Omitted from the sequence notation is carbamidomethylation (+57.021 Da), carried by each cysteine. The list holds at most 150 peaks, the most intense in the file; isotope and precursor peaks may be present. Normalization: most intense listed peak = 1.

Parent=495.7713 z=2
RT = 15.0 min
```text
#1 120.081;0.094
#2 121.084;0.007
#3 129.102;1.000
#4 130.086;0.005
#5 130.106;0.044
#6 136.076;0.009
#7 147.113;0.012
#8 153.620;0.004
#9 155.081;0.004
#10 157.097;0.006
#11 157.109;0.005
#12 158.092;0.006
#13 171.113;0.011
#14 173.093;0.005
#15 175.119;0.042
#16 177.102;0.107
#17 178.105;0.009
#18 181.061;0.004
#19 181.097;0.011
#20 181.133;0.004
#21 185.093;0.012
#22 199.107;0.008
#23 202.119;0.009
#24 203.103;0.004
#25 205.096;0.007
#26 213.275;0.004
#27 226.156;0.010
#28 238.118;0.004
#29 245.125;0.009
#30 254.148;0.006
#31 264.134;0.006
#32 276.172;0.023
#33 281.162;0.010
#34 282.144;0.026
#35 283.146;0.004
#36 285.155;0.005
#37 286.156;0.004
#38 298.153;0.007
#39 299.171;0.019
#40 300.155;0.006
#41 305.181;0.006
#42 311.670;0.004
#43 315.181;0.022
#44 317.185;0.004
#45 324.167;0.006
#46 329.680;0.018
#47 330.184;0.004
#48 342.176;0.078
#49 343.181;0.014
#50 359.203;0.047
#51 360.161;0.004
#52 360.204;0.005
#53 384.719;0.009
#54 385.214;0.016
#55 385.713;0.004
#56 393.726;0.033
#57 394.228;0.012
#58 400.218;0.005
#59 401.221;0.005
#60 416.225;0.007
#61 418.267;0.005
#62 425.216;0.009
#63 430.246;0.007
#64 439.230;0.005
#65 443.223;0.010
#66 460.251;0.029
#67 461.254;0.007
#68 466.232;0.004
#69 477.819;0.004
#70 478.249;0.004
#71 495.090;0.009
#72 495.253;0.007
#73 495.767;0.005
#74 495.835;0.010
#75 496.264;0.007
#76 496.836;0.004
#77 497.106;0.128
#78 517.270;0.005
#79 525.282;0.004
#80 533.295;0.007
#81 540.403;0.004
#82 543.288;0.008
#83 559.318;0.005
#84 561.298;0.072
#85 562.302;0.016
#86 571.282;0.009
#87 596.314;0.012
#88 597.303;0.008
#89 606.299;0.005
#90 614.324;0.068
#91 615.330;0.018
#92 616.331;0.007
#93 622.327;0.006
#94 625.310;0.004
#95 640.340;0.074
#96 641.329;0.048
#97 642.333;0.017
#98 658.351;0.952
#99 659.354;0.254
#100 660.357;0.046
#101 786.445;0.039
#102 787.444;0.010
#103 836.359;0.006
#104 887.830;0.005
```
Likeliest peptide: GFKPTTPSR
Chance of being right: 99%
Chemical formula: C44H71N13O13 | Calculated monoisotopic mass: 989.5294 Da | Bond coverage: 6 of 8 | Precursor neutral mass: 989.528 Da | Order not fixed by the main ion series: G1-F2, P7-S8
Ions assigned: F immonium 120.08, F immonium M+1 121.08, internal PS-CO 157.10, y1-H2O 157.11, y1-NH3 158.09, internal PT-CO 171.11, y1 175.12, a2 177.10, a2 M+1 178.11, internal PT-H2O 181.10, internal PS 185.09, internal PT 199.11, internal TT 203.10, b2 205.10, internal KP 226.16, y2-NH3 245.13, internal FK 276.17, internal PTT-H2O 282.14, internal PTT-H2O M+1 283.15, internal PTT 300.16, b3-H2O 315.18, y6 2+ 329.68, y6 2+ M+1 330.18, y3-NH3 342.18, y3-NH3 M+1 343.18, y3 359.20, y3 M+1 360.20, y7-H2O 2+ 384.72, y7-NH3 2+ 385.21, y7-NH3 2+ M+1 385.71, y7 2+ 393.73, y7 2+ M+1 394.23, b4 430.25, y4-NH3 443.22, y4 460.25, y4 M+1 461.25, y5-H2O 543.29, y5 561.30, y5 M+1 562.30, b6-H2O 614.32, b6-H2O M+1 615.33, b6-H2O M+2 616.33, y6-H2O 640.34, y6-NH3 641.33, y6-NH3 M+1 642.33, y6 658.35, y6 M+1 659.35, y6 M+2 660.36, y7 786.45, y7 M+1 787.44

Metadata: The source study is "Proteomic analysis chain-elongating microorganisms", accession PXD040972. The sample: organism: Clostridium kluyveri-dominated enrichment culture; material: cell pellet; medium: mineral medium. Digestion was done with trypsin. These are HCD spectra acquired on Q Exactive.